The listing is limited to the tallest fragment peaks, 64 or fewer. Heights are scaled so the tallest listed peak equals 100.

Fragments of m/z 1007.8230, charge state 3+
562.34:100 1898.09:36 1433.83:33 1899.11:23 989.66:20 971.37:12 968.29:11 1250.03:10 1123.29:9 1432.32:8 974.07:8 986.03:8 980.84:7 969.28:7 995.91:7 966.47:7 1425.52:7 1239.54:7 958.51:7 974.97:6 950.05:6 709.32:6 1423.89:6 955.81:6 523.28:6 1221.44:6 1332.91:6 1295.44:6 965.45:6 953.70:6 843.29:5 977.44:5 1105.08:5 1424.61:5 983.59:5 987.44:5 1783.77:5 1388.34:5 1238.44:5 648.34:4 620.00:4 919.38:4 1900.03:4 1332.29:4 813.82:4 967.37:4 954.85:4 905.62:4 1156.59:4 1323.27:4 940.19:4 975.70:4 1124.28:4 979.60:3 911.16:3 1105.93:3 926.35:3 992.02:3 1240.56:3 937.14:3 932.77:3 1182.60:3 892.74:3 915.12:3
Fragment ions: 523.28 y2, 709.32 y4, 1123.29 y6, 562.34 y6^2, 620.00 y7^2, 648.34 y8^2, 1182.60 y17^2, 1239.54 y18^2, 843.29 b6, 1783.77 b14, 1250.03 b19^2, 1124.28 y6 13C
Top hit: (tmt)-QGENGQMMSC(cam)TC(cam)LGN(deam)GK(tmt)GEFK(tmt), near certain, 98%
PTMs: a TMT 6/10/11-plex tag on the N-terminus, carbamidomethylation on C10, carbamidomethylation on C12, deamidation on N15, a TMT 6/10/11-plex tag on K17 and a TMT 6/10/11-plex tag on K21 | Monoisotopic mass: 3020.4433 Da | Error: +1.3 ppm | Intensity explained: 31% | Backbone bonds with an ion: 8 of 20 | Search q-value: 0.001 | Species: Homo sapiens | Measured neutral mass: 3020.447 Da

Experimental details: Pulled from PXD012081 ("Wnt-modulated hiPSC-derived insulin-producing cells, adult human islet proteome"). The sample was sourced from Homo sapiens. Sample conditions: run type: fraction series; material: hiPSC-derived pancreatic endocrine cells and adult pancreatic islets (mixed in TMT pool); extract: basic pH reversed-phase peptide fraction. Protease: trypsin. Fragment spectra were generated by CID and measured on Orbitrap Fusion. MS2 resolution: low (0.5 m/z tolerance).